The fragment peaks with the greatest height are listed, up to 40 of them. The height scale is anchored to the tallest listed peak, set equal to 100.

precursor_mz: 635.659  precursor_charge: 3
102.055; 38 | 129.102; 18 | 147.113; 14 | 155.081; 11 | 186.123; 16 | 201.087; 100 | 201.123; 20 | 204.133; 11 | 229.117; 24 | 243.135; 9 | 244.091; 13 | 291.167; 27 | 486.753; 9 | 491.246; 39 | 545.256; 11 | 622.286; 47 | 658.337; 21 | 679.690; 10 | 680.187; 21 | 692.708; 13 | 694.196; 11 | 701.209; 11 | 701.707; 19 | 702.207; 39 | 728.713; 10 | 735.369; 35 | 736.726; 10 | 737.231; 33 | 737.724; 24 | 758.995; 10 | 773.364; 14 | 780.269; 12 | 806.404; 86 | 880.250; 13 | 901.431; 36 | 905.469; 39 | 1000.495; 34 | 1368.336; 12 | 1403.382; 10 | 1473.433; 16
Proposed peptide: SKEEALDQVVALMAESGK
Confidence: firm
Monoisotopic mass: 1903.9561 Da
Matched intensity: 68%
Bonds covered: 12 of 17
Protein: PTS transporter subunit EIIA (GXM18_13175, A0ABX6JC24)
Protein positions: 20-37
Species: Blautia producta
Neutral mass: 1903.955 Da
Order not fixed by the main ion series: S1-A5, A14-E15
What each peak is: 102.06 immonium E | 129.10 y1-H2O | 147.11 y1 | 186.12 y2-H2O | 201.09 int(EA) | 201.12 int(LD-CO) | 204.13 y2 | 229.12 int(LD) | 244.09 int(DQ) | 291.17 y3 | 491.25 y5 | 545.26 b5 | 622.29 y6 | 658.34 b6 | 735.37 y7 | 773.36 b7 | 806.40 y8 | 901.43 b8 | 905.47 y9 | 1000.50 b9

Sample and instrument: Derived from Blautia producta ATCC 27340 = DSM 2950. Sample details: strain: DSM 2950; genome: CP039126; material: cells; time: exponential phase; medium: YCFA; extract: low-molecular-weight fraction, basic depletion (ACN/TEAB). Digestion was done with trypsin. The spectra were recorded with HCD fragmentation.